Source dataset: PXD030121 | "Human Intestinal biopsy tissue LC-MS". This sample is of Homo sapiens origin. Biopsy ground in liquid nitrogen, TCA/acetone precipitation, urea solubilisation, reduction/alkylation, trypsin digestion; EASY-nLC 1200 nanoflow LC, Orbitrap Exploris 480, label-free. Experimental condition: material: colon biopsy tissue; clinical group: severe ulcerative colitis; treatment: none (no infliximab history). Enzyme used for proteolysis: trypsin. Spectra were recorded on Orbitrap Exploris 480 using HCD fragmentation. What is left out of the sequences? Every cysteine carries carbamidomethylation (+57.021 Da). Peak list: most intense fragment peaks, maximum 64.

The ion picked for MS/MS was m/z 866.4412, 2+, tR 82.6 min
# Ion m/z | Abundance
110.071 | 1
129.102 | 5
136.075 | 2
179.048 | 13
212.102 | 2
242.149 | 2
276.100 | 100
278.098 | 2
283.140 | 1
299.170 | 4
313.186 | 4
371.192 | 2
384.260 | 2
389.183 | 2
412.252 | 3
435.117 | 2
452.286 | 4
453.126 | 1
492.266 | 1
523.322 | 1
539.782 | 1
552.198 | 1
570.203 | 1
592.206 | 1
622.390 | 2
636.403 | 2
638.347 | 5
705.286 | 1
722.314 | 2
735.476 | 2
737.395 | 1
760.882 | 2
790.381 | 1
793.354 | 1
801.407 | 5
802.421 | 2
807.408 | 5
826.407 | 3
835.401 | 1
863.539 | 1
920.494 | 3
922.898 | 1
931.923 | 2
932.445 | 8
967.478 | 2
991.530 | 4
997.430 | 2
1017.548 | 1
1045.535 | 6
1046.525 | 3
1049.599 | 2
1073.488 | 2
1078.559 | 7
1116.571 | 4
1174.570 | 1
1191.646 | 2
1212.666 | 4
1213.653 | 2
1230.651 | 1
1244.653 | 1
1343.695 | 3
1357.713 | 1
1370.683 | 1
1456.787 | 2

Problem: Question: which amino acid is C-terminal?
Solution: Cysteine, written C.

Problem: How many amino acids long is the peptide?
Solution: Number of residues: 16.

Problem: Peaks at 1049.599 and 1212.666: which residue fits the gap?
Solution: It works out to 163.067, which fits tyrosine (Y) (residue mass 163.063).

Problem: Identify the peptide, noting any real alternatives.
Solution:
  AIGAVPLIQGEYMIPC, confident, 99%

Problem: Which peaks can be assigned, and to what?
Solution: 136.08 [imm. Y]; 179.05 [y1+]; 242.15 [b3+]; 276.10 [y2+]; 299.17 [internal-IQG]; 313.19 [b4+]; 384.26 [a5+]; 389.18 [y3+]; 412.25 [b5+]; 452.29 [internal-PLIQ]; 622.39 [b7+]; 638.35 [internal-PLIQGE]; 735.48 [b8+]; 863.54 [b9+]; 1049.60 [b11+]; 1212.67 [b12+]; 1343.70 [b13+]; 1456.79 [b14+]

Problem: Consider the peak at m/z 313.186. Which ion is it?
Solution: The peak at m/z 313.186 comes from b4+, that is, the first 4 residues (AIGA), charge 1+.

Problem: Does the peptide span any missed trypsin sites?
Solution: No missed sites.

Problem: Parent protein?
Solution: Cathepsin D (CTSD, P07339), residues 314 to 329.

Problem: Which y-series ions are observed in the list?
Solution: y1, y2 and y3.